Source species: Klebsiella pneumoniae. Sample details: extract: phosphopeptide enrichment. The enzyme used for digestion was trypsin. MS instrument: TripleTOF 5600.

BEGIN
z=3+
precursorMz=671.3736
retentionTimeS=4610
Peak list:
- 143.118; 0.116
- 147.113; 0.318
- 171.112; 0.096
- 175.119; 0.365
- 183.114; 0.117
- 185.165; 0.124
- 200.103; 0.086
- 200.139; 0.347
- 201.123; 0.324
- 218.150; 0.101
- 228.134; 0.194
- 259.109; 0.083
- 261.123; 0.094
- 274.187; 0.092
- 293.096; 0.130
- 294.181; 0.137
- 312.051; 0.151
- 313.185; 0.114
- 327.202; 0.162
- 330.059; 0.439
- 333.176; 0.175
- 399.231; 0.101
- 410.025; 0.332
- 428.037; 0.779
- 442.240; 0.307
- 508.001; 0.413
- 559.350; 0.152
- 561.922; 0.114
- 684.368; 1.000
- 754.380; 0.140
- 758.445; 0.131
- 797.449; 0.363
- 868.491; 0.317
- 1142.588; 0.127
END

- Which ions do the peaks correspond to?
  y1 = 147.113, y2 = 218.150, y3 = 333.176, y5 = 559.350, y7 = 758.445, b4 = 442.240, b6 = 684.368, b7 = 797.449, b7++ = 399.231, b8 = 868.491, y2-H2O = 200.139, y2-NH3 = 201.123, GL-CO internal = 143.118, GL internal = 171.112, AQ internal = 200.103, LAQ internal = 313.185

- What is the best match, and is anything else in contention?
  1. RGLDIELAASDLAQLLDAK 99%

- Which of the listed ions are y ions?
  y1, y2, y3, y5 and y7.

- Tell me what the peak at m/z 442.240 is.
  It is b4 at m/z 442.240: the first 4 residues (RGLD), charge 1+.

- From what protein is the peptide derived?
  YbaK family protein (ybaK_1, A0A2X3BXB9), residues 19 to 37 (other genes whose proteins hold it: 1).

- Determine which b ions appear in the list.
  b4, b6, b7 and b8.